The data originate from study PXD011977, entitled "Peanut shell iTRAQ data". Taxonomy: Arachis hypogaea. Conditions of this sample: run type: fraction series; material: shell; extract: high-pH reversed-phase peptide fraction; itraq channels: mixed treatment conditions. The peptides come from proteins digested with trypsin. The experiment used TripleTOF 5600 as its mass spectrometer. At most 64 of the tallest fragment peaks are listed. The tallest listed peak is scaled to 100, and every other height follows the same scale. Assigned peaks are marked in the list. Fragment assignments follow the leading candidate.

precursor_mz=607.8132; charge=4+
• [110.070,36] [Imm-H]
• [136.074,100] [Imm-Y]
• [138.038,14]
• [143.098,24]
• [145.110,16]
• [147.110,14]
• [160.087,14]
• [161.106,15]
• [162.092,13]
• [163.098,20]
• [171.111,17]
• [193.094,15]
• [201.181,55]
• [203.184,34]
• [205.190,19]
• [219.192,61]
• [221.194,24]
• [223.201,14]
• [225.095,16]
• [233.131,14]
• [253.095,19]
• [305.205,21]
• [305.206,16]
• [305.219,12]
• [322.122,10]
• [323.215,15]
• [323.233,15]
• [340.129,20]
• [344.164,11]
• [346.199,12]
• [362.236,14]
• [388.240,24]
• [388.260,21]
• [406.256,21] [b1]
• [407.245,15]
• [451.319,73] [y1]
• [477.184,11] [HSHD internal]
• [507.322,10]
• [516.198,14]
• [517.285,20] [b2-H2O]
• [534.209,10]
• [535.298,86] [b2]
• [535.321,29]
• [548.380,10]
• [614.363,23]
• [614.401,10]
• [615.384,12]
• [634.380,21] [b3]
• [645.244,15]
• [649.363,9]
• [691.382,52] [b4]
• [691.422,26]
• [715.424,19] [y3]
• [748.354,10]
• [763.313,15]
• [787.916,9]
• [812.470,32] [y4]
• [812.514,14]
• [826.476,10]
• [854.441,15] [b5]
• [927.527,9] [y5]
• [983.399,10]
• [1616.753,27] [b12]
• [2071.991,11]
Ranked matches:
  [+304.2054]-TEVGYTQGHSHDPTYK[+304.2054] - very high, 99%
Monoisotopic mass: 2427.2280 Da; Mass error: -1.8 ppm; Cleavages seen: 9 of 15; Protein: peptide-methionine (S)-S-oxide reductase (Ahy_B03g068685, A0A445AAR3); Residues: 49-64; Residues whose order the peaks leave open: T6-H11, T14-Y15